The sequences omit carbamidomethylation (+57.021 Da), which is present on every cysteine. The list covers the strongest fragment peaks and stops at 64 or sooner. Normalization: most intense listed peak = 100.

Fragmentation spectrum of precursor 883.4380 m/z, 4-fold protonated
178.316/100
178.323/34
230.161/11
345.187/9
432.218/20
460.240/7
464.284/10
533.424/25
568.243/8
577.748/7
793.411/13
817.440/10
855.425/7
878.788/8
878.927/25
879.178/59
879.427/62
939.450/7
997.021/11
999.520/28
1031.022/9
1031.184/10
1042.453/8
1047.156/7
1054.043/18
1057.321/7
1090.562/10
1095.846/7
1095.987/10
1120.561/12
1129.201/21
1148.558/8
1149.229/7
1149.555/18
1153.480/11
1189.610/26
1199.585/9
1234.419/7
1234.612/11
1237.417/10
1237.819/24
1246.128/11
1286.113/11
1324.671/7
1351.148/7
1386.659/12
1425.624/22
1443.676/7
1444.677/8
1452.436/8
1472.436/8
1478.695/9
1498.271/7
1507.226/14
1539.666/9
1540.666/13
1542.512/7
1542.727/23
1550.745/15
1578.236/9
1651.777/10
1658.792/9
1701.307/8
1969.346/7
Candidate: AGAAGSSWYSSQPTGNFVVQILGTSSEANAQAFVK
Estimated probability: 90%
Other possibilities: none close
PTMs: none
Monoisotopic mass: 3529.7114 Da
Matched intensity: 38%
Bonds covered: 10 of 34
Observed mass: 3529.723 Da
Residues the ladder does not order: A1-G5, W8-S11, P13-T14, F17-Q31, A32-F33, V34-K35
Fragment ions: 464.284 = y4, 1090.562 = y21^2+, 1189.610 = y23^2+ +PT, 230.161 = z2 +VK, 997.021 = z19^2+, 1054.043 = z20^2+ +N, 1507.226 = z28^2+, 1550.745 = z29^2+ +S, 1153.480 = b12, 345.187 = c5, 432.218 = c6 +S, 1042.453 = c11, 1425.624 = c15, 1539.666 = c16 +N, 1234.612 = y12-H2O, 878.927 = p-H2O^4+, 879.178 = p-NH3^4+, 879.427 = p-NH3^4+ iso1, 1540.666 = c16 iso1

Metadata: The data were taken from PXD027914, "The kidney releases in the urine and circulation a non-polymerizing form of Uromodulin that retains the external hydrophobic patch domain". Experimental condition: organism: Homo sapiens; method: Orbitrap Fusion Lumos, trypsin digest, EThcD. Enzyme: trypsin. Ions fragmented via EThcD.